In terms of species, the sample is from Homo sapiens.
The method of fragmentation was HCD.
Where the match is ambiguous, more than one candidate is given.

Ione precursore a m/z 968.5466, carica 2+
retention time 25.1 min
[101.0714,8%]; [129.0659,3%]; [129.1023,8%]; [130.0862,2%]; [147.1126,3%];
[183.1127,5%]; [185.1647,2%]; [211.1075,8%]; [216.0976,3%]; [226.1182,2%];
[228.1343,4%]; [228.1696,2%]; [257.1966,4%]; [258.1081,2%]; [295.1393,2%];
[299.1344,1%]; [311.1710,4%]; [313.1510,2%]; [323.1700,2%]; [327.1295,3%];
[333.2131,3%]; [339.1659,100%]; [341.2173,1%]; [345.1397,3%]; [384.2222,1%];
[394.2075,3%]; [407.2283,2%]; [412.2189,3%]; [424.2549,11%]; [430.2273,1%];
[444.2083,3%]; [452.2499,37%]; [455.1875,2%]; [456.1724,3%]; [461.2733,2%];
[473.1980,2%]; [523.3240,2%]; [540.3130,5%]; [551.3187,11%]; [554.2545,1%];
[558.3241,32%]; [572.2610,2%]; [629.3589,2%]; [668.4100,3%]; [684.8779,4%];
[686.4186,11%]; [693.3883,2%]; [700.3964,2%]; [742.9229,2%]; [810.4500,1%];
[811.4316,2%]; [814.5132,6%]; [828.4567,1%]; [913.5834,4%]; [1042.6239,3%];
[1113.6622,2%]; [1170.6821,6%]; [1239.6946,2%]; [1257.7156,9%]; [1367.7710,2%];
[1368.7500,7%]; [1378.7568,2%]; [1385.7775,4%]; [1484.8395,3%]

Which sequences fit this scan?
(-17.03)-QVQLVQSGAEVKKPGASVK - 99%

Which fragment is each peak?
y1 147.1126; y3 333.2131; y5 461.2733; y6 558.3241; y7 686.4186; y8 814.5132; y9 913.5834; y10 1042.6239; y11 1113.6622; y12 1170.6821; y13 1257.7156; y13++ 629.3589; y14 1385.7775; y14++ 693.3883; y15 1484.8395; y15++ 742.9229; b2 211.1075; b3 339.1659; b4 452.2499; b5 551.3187; b13 1378.7568; y1-H2O 129.1023; y1-NH3 130.0862; y2-H2O 228.1696; y6-H2O 540.3130; y7-H2O 668.4100; y13-H2O 1239.6946; y14-H2O 1367.7710; y14-NH3 1368.7500; y14-NH3++ 684.8779; a2 183.1127; a3 311.1710; a4 424.2549; a5 523.3240; GA internal 129.0659; QS internal 216.0976; PGA internal 226.1182; VQ internal 228.1343; KK internal 257.1966; GAE internal 258.1081; PGAS internal 313.1510; VQL internal 341.2173; SGAE internal 345.1397; PGASV internal 412.2189; Q immonium 101.0714

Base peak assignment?
m/z 339.1659: b3, the first 3 residues (QVQ), charge 1+.

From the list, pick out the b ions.
b2, b3, b4, b5 and b13.

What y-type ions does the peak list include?
y1, y3, y5, y6, y7, y8, y9, y10, y11, y12, y13, y14 and y15.

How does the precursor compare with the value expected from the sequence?
Calc. m/z 968.5467, error -0.1 ppm.